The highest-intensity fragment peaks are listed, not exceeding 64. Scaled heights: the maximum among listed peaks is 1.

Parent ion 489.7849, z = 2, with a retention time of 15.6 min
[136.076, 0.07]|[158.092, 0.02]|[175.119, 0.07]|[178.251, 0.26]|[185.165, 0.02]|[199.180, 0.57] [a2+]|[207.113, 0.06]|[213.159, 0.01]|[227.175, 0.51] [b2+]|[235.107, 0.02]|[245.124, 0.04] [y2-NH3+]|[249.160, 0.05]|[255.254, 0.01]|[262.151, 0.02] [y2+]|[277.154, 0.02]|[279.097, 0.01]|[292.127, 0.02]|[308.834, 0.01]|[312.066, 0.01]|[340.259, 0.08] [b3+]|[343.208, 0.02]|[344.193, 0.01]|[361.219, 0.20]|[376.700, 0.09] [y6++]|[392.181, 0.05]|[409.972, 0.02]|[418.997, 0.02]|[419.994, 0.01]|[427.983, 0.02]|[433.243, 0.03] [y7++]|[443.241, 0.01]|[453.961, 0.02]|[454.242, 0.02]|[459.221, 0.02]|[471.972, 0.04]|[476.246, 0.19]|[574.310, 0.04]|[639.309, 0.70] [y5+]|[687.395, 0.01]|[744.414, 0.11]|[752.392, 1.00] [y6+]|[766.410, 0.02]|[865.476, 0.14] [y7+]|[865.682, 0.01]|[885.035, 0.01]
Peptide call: LLLTEFRS (confidence 90%)
Modified residues: none
Calculated mass: 977.5546 Da
Share of listed intensity explained: 68%
Backbone bonds with an ion: 4 of 7
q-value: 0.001
From protein: Nibrin (NBN, O60934)
Protein positions: 654-661
Neutral mass: 977.555 Da
Termini: one end was not made by the enzyme

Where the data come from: Taxonomy: Homo sapiens. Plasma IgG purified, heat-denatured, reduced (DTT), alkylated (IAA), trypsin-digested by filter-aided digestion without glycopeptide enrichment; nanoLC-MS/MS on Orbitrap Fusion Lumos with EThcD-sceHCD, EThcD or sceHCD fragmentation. Experimental condition: material: blood plasma IgG; clinical group: healthy control. The enzyme used for digestion was trypsin. Fragmentation was carried out by HCD, with Orbitrap Fusion Lumos as the instrument.